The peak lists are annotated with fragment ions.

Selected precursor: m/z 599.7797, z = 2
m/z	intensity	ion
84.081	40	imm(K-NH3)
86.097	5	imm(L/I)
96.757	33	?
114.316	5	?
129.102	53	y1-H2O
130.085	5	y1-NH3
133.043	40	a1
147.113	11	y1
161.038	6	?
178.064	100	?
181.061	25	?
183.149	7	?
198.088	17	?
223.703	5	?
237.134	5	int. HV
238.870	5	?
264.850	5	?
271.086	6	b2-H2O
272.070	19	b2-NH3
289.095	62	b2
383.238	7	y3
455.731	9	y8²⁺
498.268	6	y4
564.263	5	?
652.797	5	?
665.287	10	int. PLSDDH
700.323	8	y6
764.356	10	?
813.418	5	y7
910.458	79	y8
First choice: C[Carbamidomethyl]QPLSDDHVK (very strong, 99%)
PTMs: carbamidomethylation on C1
Chemical formula: C49H79N15O18S
Monoisotopic mass: 1197.5448 Da
Precursor error: +0.0 ppm
Intensity explained: 62%
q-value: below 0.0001
Precursor neutral mass: 1197.545 Da
Order not shown by the fragments: C1-Q2, S5-D6, H8-V9

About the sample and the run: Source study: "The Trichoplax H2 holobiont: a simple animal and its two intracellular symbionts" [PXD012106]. This sample is of Trichoplax sp. H2 origin. Conditions of this sample: material: whole animals. For digestion, trypsin was used. Data were collected with HCD fragmentation on Q Exactive.